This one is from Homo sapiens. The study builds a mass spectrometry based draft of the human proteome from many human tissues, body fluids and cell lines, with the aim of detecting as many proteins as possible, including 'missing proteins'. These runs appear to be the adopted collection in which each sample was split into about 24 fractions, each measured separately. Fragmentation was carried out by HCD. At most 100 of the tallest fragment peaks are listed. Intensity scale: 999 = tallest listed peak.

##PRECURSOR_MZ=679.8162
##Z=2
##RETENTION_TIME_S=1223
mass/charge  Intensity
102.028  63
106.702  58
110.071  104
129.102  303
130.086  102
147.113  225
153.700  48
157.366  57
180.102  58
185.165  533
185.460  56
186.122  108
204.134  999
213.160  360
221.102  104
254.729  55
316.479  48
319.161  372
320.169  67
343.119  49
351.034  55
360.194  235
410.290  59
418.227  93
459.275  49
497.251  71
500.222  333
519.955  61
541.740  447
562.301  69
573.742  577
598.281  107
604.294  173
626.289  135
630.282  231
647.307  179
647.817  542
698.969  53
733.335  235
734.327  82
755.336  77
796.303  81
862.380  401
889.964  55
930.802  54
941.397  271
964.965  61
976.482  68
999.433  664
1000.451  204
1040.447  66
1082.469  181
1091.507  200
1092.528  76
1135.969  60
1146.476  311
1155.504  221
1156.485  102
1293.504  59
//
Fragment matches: 110.07 [H immonium], 129.10 [y1-H2O], 130.09 [y1-NH3], 147.11 [y1], 185.17 [a2], 186.12 [y2-H2O], 204.13 [y2], 213.16 [b2], 319.16 [y3], 360.19 [b3], 418.23 [y4], 497.25 [b4], 500.22 [y9++], 541.74 [y10-CH4SO++], 562.30 [b5-CH4SO], 573.74 [y10++], 598.28 [y11-CH4SO++], 604.29 [y6], 626.29 [b5], 630.28 [y11++], 647.82 [p-CH4SO++], 733.34 [y7], 755.34 [b6], 862.38 [y8], 941.40 [b8], 999.43 [y9], 1082.47 [y10-CH4SO], 1146.48 [y10], 1155.50 [b10]
Putative peptide: VIM[Oxidation]HEEGEVDGK (99%)
Modified residues: oxidation on M3
Precursor error: -0.4 ppm
Share of listed intensity explained: 79%
Protein: Vinculin (VCL, P18206)
Order not shown by the fragments: G7-E8